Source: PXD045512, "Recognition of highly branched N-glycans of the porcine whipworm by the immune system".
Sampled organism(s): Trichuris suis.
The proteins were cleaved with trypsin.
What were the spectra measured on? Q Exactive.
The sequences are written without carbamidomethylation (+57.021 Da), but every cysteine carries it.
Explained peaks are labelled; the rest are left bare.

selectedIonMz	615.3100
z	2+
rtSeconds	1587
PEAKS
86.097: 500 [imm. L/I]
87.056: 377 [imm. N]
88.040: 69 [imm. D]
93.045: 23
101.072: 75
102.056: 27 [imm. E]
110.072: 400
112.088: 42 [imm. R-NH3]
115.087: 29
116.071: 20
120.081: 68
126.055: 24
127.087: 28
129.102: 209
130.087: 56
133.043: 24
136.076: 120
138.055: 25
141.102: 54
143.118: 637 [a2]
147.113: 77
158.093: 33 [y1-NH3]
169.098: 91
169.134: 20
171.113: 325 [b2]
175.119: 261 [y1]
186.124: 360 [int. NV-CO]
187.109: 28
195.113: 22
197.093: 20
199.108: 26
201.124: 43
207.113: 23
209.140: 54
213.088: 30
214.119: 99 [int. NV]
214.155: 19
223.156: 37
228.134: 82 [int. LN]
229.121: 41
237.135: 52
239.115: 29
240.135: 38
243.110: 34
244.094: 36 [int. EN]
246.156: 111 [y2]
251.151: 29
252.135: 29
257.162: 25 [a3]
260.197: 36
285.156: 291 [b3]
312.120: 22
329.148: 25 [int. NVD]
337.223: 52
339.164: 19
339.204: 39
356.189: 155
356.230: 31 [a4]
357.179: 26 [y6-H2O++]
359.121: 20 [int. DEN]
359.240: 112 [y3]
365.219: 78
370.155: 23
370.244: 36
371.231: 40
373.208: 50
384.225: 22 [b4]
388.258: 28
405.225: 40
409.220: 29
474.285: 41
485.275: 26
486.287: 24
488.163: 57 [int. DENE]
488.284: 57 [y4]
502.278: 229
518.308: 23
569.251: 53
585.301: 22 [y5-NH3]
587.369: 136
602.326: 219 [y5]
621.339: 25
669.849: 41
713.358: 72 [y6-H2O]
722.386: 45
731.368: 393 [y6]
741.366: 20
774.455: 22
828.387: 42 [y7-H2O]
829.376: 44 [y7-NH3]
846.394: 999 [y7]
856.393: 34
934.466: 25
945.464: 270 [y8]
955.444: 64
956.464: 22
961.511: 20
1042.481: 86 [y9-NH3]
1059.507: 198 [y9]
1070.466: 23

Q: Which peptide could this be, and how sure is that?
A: GLNVDENEIAR
Confidence: 0.99

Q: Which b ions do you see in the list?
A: b2, b3 and b4.

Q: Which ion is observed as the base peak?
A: The ion y7 gives the peak at m/z 846.394; it corresponds to the last 7 residues (DENEIAR), charge 1+.

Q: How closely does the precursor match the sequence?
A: The deviation from the calculated m/z of 615.3097 is +0.5 ppm.

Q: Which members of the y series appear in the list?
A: y1, y2, y3, y4, y5, y6, y7, y8 and y9.